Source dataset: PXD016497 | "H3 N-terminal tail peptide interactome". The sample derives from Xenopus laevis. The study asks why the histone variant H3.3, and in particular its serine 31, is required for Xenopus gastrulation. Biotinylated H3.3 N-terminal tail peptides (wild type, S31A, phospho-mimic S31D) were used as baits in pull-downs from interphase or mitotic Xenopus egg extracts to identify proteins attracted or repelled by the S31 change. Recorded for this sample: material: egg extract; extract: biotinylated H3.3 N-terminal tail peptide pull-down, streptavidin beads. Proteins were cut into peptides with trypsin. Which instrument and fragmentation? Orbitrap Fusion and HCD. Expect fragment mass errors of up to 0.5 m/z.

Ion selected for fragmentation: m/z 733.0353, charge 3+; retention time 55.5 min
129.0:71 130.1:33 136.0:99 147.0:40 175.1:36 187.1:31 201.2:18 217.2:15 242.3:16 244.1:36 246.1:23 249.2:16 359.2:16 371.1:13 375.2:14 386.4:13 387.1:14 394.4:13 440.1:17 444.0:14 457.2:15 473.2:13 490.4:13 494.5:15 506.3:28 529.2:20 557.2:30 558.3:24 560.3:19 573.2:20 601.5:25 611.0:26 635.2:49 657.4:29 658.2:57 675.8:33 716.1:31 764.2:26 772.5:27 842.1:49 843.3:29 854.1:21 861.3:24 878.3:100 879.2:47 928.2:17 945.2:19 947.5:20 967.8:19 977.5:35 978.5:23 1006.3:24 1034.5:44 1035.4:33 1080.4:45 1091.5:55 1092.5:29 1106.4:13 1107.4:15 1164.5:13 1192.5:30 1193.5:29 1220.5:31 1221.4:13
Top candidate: TARVETPSYTGGVNEEFLAR
Match confidence: 99%
Calculated mass: 2196.0811 Da | Matched intensity: 56% | Cleavages seen: 15 of 19 | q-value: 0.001 | Order not fixed by the main ion series: T1-A2, R3-E5, P7-S8
Interpreted peaks:
imm(Y) 136.0
y1 175.1
y2 246.1
y3 359.2
y4 506.3
a5 529.2
b5 557.2
b11-H2O++ 573.2
b12++ 611.0
y5 635.2
b6 658.2
y18+++ 675.8
y6 764.2
b8 842.1
b8 iso1 843.3
y7-NH3 861.3
y7 878.3
y7 iso1 879.2
y8 977.5
y8 iso1 978.5
y9 1034.5
y9 iso1 1035.4
y10 1091.5
y10 iso1 1092.5
b10 1106.4
y11 1192.5
b12 1220.5
b12 iso1 1221.4